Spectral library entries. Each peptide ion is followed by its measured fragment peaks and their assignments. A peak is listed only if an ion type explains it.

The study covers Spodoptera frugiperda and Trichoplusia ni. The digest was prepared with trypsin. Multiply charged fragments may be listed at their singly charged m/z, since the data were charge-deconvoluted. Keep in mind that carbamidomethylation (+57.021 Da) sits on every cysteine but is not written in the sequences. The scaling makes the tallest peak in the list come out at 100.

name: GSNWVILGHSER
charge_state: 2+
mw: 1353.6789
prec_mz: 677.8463
mzs: [159.092, 175.119, 259.104, 273.135, 301.129, 391.194, 417.186, 445.184, 516.257, 527.229, 528.252, 544.254, 585.274, 640.305, 698.359, 811.443, 910.512, 1096.593]
intensities: [11, 7, 12, 7, 5, 6, 19, 12, 4, 7, 8, 7, 51, 5, 57, 100, 65, 18]
label: ["immonium W", "y1+", "b3+", "internal NW-CO", "internal NW", "y3+", "a4+", "b4+", "a5+", "b5-NH3+", "y4+", "b5+", "y5+", "b6-NH3+", "y6+", "y7+", "y8+", "y9+"]
Est. probability: 99%

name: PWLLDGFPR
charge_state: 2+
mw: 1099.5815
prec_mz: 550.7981
mzs: [159.092, 255.145, 256.145, 272.174, 284.139, 300.171, 397.223, 476.262, 591.288, 625.336, 704.373, 817.457, 1003.537, 1100.593]
intensities: [5, 8, 36, 8, 52, 2, 14, 37, 23, 2, 51, 100, 50, 13]
label: ["immonium W", "y2-NH3+", "a2+", "y2+", "b2+", "internal WL", "b3+", "y4+", "y5+", "b5+", "y6+", "y7+", "y8+", "prec+"]
Est. probability: 99%

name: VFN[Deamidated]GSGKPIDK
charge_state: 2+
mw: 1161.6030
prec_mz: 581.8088
mzs: [120.081, 129.103, 130.086, 147.113, 186.124, 219.150, 247.144, 262.140, 263.104, 326.169, 472.277, 600.372, 657.390, 744.428, 801.446, 898.464, 899.454, 916.474, 1045.530, 1063.542]
intensities: [20, 5, 2, 4, 2, 39, 9, 5, 2, 2, 24, 2, 4, 6, 22, 10, 5, 100, 7, 46]
label: ["immonium F", "y1-H2O+", "y1-NH3+", "y1+", "internal GK", "a2+", "b2+", "y2+", "internal FN[Deamidated]", "internal PID", "y4+", "y5+", "y6+", "y7+", "y8+", "y9-H2O+", "y9-NH3+", "y9+", "y10-H2O+", "y10+"]
Est. probability: 99%

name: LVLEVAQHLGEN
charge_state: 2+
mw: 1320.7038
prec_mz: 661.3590
mzs: [133.060, 185.165, 213.160, 215.139, 243.134, 251.151, 326.244, 337.163, 342.202, 432.208, 436.229, 455.287, 569.267, 680.304, 697.331, 768.364, 850.415, 867.432, 978.469, 996.474, 1092.541, 1109.564]
intensities: [7, 100, 85, 18, 34, 6, 15, 6, 20, 6, 6, 13, 44, 7, 7, 33, 5, 54, 14, 47, 6, 71]
label: ["y1+", "a2+", "b2+", "internal LE-CO", "internal LE", "internal HL", "b3+", "internal AQH", "internal VLE", "y4+", "internal VAQH", "b4+", "y5+", "y6-NH3+", "y6+", "y7+", "y8-NH3+", "y8+", "y9-H2O+", "y9+", "y10-NH3+", "y10+"]
Est. probability: 99%

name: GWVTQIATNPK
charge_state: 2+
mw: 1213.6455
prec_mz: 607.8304
mzs: [216.114, 244.108, 244.166, 343.173, 358.210, 459.257, 530.293, 643.378, 754.409, 771.436, 854.472, 872.484, 971.555]
intensities: [31, 94, 28, 10, 12, 12, 38, 32, 8, 29, 9, 100, 46]
label: ["a2+", "b2+", "y2+", "b3+", "y3+", "y4+", "y5+", "y6+", "y7-NH3+", "y7+", "y8-H2O+", "y8+", "y9+"]
Est. probability: 99%